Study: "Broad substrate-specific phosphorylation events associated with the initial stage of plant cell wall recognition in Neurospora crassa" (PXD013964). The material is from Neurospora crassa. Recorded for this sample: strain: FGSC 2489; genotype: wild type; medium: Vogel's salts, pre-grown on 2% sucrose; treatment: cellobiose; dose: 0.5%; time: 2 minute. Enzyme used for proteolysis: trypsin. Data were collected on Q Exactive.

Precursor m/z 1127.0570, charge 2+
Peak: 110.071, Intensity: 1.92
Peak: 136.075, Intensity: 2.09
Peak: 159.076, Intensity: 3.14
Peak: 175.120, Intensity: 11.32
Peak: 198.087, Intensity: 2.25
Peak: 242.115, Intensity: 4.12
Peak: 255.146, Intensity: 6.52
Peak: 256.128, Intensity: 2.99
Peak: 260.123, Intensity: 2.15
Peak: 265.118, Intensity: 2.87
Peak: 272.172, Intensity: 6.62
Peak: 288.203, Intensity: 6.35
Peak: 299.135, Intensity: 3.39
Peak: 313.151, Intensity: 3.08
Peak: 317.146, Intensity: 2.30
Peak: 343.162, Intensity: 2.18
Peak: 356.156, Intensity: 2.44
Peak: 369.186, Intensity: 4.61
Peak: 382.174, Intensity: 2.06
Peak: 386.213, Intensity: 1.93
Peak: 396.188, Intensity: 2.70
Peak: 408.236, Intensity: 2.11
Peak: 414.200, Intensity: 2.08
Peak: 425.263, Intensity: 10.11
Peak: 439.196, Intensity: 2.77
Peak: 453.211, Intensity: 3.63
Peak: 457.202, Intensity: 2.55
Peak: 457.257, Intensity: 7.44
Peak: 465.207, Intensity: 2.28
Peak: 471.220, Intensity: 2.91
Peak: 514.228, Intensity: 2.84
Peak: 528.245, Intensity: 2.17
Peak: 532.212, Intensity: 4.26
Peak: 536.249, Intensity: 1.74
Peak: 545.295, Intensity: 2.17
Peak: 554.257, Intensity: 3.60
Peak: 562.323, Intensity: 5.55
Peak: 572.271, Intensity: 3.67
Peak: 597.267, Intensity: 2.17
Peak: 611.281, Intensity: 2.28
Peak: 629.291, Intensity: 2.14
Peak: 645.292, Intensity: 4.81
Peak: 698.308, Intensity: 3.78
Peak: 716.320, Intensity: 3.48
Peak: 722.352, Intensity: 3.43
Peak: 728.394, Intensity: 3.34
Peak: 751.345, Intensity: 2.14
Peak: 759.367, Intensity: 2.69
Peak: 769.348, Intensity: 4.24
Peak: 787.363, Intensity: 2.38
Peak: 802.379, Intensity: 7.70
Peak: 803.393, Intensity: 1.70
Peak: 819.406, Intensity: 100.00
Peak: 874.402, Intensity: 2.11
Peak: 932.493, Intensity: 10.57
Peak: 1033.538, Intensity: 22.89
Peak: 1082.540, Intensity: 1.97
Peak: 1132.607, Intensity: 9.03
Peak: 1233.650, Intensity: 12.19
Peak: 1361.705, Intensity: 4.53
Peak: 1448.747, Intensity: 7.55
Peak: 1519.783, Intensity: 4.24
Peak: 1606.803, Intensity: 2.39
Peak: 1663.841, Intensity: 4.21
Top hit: ATTGTGTGSASQTVTIPC(+57.02)HHIR
Probability: 0.99
Other candidates: none close
Modified residues: carbamidomethylation on C18; Monoisotopic mass: 2252.0968 Da; Backbone bonds with an ion: 15 of 21; Taxon: Neurospora crassa; Order not fixed by the main ion series: A1-T7
Ions assigned:
ion	m/z
Imm-H	110.07
int. TG	159.08
y1	175.12
int. TTG-H2O	242.12
b3-H2O	256.13
int. TTG	260.12
y2	288.20
int. SQT-H2O	299.14
b4-H2O	313.15
int. SQT	317.15
y3-NH3	408.24
b5-H2O	414.20
y3	425.26
b6-H2O	471.22
int. PC(+57.02)HH	532.21
y4-NH3	545.30
y4	562.32
b7-H2O	572.27
b8-H2O	629.29
int. PC(+57.02)HHI	645.29
b9-H2O	716.32
y5	722.35
b10-H2O	787.36
y6-NH3	802.38
y6	819.41
b11-H2O	874.40
y7	932.49
y8	1033.54
y21-H2O++	1082.54
y9	1132.61
y10	1233.65
y11	1361.71
y12	1448.75
y13	1519.78
y14	1606.80
y15	1663.84